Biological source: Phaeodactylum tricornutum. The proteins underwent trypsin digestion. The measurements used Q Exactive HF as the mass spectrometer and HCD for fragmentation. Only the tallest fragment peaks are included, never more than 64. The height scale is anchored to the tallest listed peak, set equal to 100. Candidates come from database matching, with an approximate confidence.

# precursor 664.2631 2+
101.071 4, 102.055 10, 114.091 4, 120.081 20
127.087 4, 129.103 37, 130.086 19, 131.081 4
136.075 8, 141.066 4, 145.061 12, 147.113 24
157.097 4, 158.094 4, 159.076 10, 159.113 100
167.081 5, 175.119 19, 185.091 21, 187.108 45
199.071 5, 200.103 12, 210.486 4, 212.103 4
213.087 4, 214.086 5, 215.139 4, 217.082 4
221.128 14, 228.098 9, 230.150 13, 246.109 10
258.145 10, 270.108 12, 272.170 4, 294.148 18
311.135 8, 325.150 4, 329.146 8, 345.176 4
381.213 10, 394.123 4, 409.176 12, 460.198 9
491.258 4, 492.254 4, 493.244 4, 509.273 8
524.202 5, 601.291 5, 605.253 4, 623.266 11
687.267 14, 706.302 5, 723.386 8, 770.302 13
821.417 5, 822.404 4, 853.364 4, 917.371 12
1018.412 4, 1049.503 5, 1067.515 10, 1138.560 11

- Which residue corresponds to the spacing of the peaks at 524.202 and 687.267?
  Difference 163.065, in line with tyrosine (Y) (residue mass 163.063).

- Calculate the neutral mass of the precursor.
  1326.512 Da, where the mass equals 2 times (m/z − 1.00728).

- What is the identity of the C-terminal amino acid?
  Lysine (K).

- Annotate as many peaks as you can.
  120.08 [imm(F)]; 129.10 [y1-H2O]; 130.09 [y1-NH3]; 136.08 [imm(Y)]; 145.06 [b2]; 147.11 [y1]; 228.10 [b3-H2O]; 230.15 [y2-CH4SO]; 246.11 [b3]; 294.15 [y2]; 329.15 [b4-H2O]; 345.18 [y3-CH4SO]; 394.12 [YDD internal]; 409.18 [y3]; 524.20 [y4]; 623.27 [y5-CH4SO]; 687.27 [y5]; 770.30 [y6-CH4SO]; 917.37 [y7-CH4SO]

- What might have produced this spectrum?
  SGTTFM(ox)YDDM(ox)K (confident)

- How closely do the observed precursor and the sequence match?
  The calculated m/z comes out at 664.2627, for an error of +0.6 ppm.

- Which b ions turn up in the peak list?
  b2 and b3.

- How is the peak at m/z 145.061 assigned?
  Peak at m/z 145.061, assigned b2: the first 2 residues (SG), charge 1+.